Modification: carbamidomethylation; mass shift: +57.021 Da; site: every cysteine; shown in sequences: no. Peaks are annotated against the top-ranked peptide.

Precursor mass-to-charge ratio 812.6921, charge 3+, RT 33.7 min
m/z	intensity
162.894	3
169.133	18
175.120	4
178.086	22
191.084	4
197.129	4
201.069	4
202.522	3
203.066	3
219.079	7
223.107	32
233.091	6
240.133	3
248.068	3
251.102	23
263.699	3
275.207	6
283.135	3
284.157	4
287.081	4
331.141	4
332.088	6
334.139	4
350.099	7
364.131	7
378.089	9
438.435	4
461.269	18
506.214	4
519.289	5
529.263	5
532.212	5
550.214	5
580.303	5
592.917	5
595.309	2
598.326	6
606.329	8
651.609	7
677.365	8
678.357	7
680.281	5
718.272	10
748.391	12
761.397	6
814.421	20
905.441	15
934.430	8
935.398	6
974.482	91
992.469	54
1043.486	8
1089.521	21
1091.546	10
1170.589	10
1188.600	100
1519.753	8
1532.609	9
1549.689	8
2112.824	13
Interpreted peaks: 275.207 -> y2, 461.269 -> y4, 598.326 -> y5, 761.397 -> y6, 905.441 -> y8, 992.469 -> y9, 1091.546 -> y10, 1188.600 -> y11, 251.102 -> b2, 974.482 -> y9-H2O, 1170.589 -> y11-H2O, 233.091 -> b2-H2O, 364.131 -> b3-H2O, 223.107 -> a2, 169.133 -> int PV-CO, 191.084 -> int SM-CO, 197.129 -> int PV, 201.069 -> int SM-H2O, 219.079 -> int SM, 248.068 -> int SC, 331.141 -> int GCL, 378.089 -> int CGC
Candidates, best first:
- YSMSTTSCGCLPVSGSYHGEKK	fairly high, 90%
PTMs: only the fixed ones
Monoisotopic mass: 2435.0556 Da
Intensity explained: 62%
Backbone bonds with an ion: 9 of 21
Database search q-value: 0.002
Measured neutral mass: 2435.054 Da
Cleavage: one end was not made by the enzyme
Order taken from the database: Y1-S2, M3-L11, G15-S16, G19-E20

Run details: The study asks how the proteome of the anoxia-tolerant crucian carp responds to anoxia and reoxygenation. Brain, heart and liver from fish kept in normoxia, five days of anoxia, or five days of anoxia plus one day of reoxygenation (six fish per group) were analysed by label-free proteomics. Experimental condition: organism: Carassius carassius. Digestion: trypsin. MS used: Q Exactive.